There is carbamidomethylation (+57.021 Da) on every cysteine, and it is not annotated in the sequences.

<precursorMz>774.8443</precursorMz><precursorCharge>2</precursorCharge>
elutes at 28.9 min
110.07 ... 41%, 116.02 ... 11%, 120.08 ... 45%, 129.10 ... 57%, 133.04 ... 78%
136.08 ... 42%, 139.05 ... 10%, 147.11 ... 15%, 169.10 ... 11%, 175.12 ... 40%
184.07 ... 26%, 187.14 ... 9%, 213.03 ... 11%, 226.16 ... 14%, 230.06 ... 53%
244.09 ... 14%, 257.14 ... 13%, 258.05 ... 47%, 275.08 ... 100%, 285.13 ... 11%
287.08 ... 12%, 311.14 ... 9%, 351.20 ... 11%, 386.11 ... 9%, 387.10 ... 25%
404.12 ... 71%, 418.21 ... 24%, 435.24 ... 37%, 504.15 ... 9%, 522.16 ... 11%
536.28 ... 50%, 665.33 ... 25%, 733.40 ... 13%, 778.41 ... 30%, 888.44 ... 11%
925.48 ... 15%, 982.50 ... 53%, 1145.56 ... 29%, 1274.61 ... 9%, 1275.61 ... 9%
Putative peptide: CNEYGFLETPYR
Probability correct: 0.99
Elemental formula: C69H97N17O22S; Theoretical neutral mass: 1547.6715 Da; Error: +1.7 ppm; Intensity explained: 68%; Bond coverage: 9 of 11; Measured neutral mass: 1547.674 Da; Order not shown by the fragments: C1-N2, P10-Y11
Fragment ions: 175.12 = y1 +R; 435.24 = y3 +PY; 536.28 = y4 +T; 665.33 = y5 +E; 778.41 = y6 +L; 925.48 = y7 +F; 982.50 = y8 +G; 1145.56 = y9 +Y; 1274.61 = y10 +E; 275.08 = b2 +CN; 404.12 = b3 +E; 418.21 = y3-NH3; 258.05 = b2-NH3; 386.11 = b3-H2O; 387.10 = b3-NH3; 133.04 = a1; 244.09 = int NE; 120.08 = imm(F); 136.08 = imm(Y); 1275.61 = y10 13C

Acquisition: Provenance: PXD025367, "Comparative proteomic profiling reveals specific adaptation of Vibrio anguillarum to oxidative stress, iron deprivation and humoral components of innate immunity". The sample comes from Vibrio anguillarum. The proteins had been digested by trypsin. Fragmentation by HCD; spectra measured on Q Exactive.